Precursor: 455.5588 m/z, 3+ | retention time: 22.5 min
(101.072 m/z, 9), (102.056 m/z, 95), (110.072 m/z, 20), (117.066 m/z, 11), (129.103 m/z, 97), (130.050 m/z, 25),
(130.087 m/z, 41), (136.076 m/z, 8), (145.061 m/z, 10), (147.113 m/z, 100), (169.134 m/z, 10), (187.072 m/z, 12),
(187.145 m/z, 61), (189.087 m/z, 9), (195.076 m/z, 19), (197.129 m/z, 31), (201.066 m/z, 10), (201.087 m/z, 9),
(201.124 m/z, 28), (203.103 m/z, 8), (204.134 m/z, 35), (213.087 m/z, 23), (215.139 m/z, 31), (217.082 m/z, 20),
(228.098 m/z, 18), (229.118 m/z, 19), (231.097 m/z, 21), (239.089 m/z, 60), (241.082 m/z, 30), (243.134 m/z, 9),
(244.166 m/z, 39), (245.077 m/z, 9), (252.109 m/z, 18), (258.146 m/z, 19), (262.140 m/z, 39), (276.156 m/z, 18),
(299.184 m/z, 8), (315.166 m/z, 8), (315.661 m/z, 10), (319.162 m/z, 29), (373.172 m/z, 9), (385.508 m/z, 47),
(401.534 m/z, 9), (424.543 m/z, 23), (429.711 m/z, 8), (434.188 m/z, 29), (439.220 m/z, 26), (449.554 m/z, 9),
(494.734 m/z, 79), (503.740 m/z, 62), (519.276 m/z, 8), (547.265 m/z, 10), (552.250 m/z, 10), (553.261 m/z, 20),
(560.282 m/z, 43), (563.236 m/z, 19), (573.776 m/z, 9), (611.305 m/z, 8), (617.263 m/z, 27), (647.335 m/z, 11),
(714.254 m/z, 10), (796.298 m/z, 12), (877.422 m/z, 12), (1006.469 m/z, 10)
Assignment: GSTIETEQKEDK, 99%
Modifications: none | Matched intensity: 44% | Cleavages seen: 8 of 11 | From protein: Protein enabled homolog (ENAH, Q8N8S7) | Location: 462-473 | Organism: Homo sapiens | Order not shown by the fragments: G1-S2, T6-E7, K9-E10
Ion assignments:
y1 147.113
y2 262.140
y4 519.276
y5 647.335
y7 877.422
y7^2 439.220
y8 1006.469
y8^2 503.740
y9^2 560.282
b2 145.061
y1-H2O 129.103
y1-NH3 130.087
y3-H2O 373.172
y5-H2O^2 315.166
y5-NH3^2 315.661
y8-H2O^2 494.734
b3-H2O 228.098
a2 117.066
prec-H2O^3 449.554
imm(Q) 101.072
imm(E) 102.056

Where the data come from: Sample source (organism): Homo sapiens. Cleaved with trypsin. Acquired with HCD fragmentation.